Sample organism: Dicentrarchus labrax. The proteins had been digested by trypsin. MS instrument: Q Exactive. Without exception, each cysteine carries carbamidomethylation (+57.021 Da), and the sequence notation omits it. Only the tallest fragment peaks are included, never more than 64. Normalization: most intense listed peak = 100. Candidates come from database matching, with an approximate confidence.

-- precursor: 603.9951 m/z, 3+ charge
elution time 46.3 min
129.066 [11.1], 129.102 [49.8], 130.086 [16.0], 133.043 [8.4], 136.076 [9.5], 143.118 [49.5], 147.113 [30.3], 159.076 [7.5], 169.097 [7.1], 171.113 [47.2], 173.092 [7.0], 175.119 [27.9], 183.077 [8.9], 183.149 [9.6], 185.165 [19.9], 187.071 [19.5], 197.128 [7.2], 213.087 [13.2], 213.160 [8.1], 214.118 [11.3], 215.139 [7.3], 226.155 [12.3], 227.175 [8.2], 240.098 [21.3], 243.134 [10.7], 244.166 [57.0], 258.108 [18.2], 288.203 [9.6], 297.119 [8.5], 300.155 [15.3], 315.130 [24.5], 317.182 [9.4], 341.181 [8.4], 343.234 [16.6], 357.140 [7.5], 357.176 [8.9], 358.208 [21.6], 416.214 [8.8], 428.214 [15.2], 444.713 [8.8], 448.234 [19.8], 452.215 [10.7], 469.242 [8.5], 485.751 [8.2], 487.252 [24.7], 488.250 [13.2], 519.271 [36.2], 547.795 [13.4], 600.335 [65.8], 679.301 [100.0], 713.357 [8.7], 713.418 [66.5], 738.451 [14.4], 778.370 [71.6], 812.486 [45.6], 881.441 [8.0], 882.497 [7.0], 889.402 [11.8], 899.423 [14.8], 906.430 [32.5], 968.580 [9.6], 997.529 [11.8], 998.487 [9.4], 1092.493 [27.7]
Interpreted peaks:
* 129.102 = y1-H2O+
* 130.086 = y1-NH3+
* 147.113 = y1+
* 214.118 = b2+
* 226.155 = y2-H2O+
* 244.166 = y2+
* 297.119 = internal QEG-H2O
* 315.130 = internal QEG
* 341.181 = y3-NH3+
* 357.176 = internal LEN
* 358.208 = y3+
* 469.242 = y4-H2O+
* 487.252 = y4+
* 600.335 = y5+
* 713.357 = b6+
* 713.418 = y6+
* 812.486 = y7+
* 899.423 = b8+
* 968.580 = y9+
* 998.487 = b9+
Peptide matches: {"VNNKEQEGVVLLENPK": "almost certain"}
Mods: none
Molecular formula: C78H132N22O27
Calculated monoisotopic mass: 1808.9632 Da
Bonds covered: 11 of 15
Residues whose order the peaks leave open: V1-N2, N3-Q6
Probable second peptide in the scan: LGEQVCACIR [z=2] - b2+ 171.113, y1+ 175.119, y2+ 288.203, b3+ 300.155, b4+ 428.214, y3+ 448.234, y4+ 519.271, y5+ 679.301, y6+ 778.370, y7+ 906.430, y9+ 1092.493